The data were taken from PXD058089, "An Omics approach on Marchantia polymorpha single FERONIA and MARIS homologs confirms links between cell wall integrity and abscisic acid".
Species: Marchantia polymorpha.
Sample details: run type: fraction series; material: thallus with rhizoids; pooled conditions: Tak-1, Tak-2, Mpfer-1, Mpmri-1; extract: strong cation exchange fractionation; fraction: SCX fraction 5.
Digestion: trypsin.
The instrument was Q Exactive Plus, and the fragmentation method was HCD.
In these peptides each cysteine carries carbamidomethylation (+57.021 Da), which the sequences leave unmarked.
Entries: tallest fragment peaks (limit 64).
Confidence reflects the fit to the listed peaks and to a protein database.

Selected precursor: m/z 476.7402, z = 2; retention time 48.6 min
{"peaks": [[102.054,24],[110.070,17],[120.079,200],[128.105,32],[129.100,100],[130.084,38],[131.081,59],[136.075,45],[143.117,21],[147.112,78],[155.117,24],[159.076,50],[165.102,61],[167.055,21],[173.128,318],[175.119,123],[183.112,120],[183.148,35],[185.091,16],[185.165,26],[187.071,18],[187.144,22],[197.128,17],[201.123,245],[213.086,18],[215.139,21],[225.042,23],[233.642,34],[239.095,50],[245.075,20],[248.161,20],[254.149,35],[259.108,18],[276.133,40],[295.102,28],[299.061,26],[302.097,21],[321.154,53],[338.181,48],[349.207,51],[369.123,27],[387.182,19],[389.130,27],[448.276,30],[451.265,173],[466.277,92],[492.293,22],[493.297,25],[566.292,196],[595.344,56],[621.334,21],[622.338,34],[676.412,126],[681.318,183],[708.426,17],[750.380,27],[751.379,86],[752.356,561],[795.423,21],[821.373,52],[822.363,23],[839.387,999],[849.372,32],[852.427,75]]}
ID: ISADDIYR (0.99)
Modifications: none
Share of listed intensity explained: 65%
Backbone bonds with an ion: 7 of 7
Measured neutral mass: 951.466 Da
Residues whose order the peaks leave open: none
Fragment matches: y7 = 839.39, y6 = 752.36, a2 = 173.13, b2 = 201.12, y4 = 566.29, y5 = 681.32, y3 = 451.27, y1 = 175.12, b2-18 = 183.11, internal SA-28 = 131.08, y2-17 = 321.15, y7-18 = 821.37, internal SA = 159.08, y2 = 338.18, immonium Y = 136.08, b3-18 = 254.15, internal SADD = 389.13, y7-17 = 822.36, internal ADD = 302.10, internal AD = 187.07